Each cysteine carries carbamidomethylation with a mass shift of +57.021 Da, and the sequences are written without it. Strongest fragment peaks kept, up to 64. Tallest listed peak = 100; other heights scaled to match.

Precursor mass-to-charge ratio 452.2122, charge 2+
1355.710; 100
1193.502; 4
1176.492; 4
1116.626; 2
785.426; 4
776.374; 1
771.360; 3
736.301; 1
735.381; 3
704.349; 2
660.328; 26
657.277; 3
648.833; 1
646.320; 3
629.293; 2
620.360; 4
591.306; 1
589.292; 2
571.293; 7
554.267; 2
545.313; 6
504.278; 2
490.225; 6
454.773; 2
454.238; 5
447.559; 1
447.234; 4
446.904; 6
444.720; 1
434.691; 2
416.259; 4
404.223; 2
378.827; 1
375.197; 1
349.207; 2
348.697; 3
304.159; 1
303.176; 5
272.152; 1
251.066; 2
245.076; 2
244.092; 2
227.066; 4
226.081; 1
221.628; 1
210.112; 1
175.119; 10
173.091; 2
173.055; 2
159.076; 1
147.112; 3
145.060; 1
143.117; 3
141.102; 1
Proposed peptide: DGADEIQR (confidence 99%)
Molecular formula: C35H58N12O16 | Precursor mass error: +0.5 ppm | Protein's organism: Homo sapiens | Observed mass: 902.410 Da
Matched peaks: a2 (145.06), b2 (173.06), y1 (175.12), b3-H2O (226.08), b3 (244.09), y2 (303.18), y3 (416.26), y5 (660.33), y7-NH3 (771.36)

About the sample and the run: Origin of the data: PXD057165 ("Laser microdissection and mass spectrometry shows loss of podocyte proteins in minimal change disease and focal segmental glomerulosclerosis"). Organism: Homo sapiens. Conditions of this sample: material: kidney glomeruli (laser-microdissected, FFPE biopsy); clinical group: membranous nephropathy. The peptides result from digestion with trypsin. MS instrument: Q Exactive.